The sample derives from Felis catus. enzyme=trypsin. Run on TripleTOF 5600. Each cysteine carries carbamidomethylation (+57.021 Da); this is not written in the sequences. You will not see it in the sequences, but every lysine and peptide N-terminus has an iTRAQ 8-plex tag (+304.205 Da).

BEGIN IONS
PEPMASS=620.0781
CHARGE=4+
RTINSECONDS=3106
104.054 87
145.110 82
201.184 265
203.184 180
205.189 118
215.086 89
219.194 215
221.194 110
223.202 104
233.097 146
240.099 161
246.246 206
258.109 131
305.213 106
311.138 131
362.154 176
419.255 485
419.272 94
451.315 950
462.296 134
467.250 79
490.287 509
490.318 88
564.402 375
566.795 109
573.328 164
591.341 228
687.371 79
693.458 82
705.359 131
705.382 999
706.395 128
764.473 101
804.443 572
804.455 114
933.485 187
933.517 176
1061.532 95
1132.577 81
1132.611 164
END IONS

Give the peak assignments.
705.38 -> b4 | 451.32 -> y1 | 490.29 -> b2 | 419.26 -> b1 | 564.40 -> y2 | 591.34 -> b3 | 933.49 -> b6 | 573.33 -> b3-H2O | 240.10 -> int(EQ-H2O) | 462.30 -> a2 | 258.11 -> int(EQ) | 804.46 -> b5 | 305.21 -> intact tag | 764.47 -> y4 | 1061.53 -> b7 | 104.05 -> imm M | 693.46 -> y3 | 1132.58 -> b8 | 687.37 -> b4-H2O

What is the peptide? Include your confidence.
1. NATNVEQAFMTMAAEIK, probability 99%

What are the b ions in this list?
b1, b2, b3, b4, b5, b6, b7 and b8.

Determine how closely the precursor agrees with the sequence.
Error in ppm: -3.3 (calculated m/z 620.0802).

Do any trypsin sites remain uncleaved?
No site was missed.